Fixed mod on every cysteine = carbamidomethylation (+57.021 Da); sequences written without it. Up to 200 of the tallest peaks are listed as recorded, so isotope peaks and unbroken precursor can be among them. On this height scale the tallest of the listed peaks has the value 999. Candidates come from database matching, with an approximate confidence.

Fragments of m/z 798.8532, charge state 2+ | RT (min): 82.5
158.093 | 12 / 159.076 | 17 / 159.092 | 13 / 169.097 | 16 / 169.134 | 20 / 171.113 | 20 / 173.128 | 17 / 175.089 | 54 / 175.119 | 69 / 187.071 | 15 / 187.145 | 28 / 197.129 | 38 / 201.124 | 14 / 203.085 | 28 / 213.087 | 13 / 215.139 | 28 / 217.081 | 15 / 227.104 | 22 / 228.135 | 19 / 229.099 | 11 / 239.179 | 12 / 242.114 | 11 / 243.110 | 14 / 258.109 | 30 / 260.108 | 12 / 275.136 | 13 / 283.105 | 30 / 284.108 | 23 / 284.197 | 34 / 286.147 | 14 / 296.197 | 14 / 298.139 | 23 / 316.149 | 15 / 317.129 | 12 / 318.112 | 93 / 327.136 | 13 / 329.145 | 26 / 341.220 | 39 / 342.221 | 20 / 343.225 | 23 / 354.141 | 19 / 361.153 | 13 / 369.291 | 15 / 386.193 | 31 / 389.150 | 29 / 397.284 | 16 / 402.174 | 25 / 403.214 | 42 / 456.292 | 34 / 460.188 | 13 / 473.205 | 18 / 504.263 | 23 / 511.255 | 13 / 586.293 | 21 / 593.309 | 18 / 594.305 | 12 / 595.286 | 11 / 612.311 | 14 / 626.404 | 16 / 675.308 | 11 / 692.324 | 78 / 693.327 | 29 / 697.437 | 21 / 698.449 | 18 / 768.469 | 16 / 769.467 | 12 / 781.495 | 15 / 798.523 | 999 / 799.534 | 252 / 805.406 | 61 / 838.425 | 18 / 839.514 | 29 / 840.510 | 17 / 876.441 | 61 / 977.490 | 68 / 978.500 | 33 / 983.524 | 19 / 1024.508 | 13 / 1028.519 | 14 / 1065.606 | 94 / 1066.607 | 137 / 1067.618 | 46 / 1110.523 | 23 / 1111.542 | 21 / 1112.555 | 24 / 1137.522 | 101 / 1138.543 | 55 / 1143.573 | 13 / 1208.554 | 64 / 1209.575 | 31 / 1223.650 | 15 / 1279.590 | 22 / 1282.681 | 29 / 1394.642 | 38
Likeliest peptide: AMDAACTALGMTPMR (0.99)
Chemical formula: C63H109N19O21S4
Error: -0.6 ppm
Source protein: Exoribonuclease II (RNB)-family protein (Rmet_3056, Q1LIU8)
Order taken from the database: A1-M2, G10-M11, P13-M14
Peaks accounted for:
y1-NH3	158.093
a2	175.089
y1	175.119
b2	203.085
DAA internal	258.109
b3	318.112
a4	361.153
b4	389.150
y3	403.214
b5	460.188
y4	504.263
y6	692.324
y6 13C	693.327
y7	805.406
y8	876.441
y9	977.490
y9 13C	978.500
y10	1137.522
y11	1208.554
y12	1279.590
y13	1394.642
Likely also present: ITVNTPEAAAAVPAIR/2 at m/z 797.45, with b2 215.139, y4 456.292, y6 626.404, y7 697.437, y8 768.469, y9 839.514, y11 1065.606

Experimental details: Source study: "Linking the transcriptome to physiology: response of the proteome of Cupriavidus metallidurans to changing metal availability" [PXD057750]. The sample was obtained from Cupriavidus metallidurans CH34. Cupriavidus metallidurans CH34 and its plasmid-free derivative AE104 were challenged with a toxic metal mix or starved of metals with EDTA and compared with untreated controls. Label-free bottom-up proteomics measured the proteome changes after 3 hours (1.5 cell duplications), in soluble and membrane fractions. Sample details: medium: Tris-buffered mineral salt medium with sodium gluconate. enzyme=trypsin. Spectra from Orbitrap Exploris 480, fragmentation method HCD.